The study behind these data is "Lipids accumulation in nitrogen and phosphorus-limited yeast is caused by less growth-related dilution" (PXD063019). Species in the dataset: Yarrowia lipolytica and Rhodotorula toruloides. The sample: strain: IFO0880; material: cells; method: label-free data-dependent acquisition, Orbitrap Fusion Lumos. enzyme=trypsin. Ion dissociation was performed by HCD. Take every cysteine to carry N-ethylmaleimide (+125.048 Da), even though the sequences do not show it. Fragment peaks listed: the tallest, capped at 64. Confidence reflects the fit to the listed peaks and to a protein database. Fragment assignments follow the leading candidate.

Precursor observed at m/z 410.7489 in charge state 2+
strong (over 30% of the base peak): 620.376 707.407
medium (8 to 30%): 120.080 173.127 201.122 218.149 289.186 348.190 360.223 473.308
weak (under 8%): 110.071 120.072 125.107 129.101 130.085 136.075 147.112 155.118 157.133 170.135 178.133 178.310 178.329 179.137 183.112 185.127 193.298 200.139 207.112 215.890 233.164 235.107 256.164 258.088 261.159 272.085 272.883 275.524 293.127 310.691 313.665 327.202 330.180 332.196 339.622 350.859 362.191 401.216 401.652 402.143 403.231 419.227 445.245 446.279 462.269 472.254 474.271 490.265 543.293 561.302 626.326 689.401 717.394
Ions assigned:
147.11,y1
218.15,y2
289.19,y3
360.22,y4
473.31,y5
620.38,y6
310.69,y6²⁺
707.41,y7
201.12,b2
348.19,b3
129.10,y1-H2O
130.09,y1-NH3
200.14,y2-H2O
689.40,y7-H2O
183.11,b2-H2O
330.18,b3-H2O
173.13,a2
157.13,LA-CO internal
185.13,LA internal
207.11,SF-CO internal
233.16,FL-CO internal
235.11,SF internal
256.16,LAA internal
261.16,FL internal
327.20,LAAA internal
332.20,FLA internal
403.23,FLAA internal
419.23,SFLA internal
120.08,F immonium
Proposed sequence: ISFLAAAK
Reliability: 0.99
Alternative assignments: none close
PTMs: none
Molecular formula: C39H65N9O10
Calculated monoisotopic mass: 819.4854 Da
Intensity explained: 81%
Bonds covered: 7 of 7
Precursor neutral mass: 819.483 Da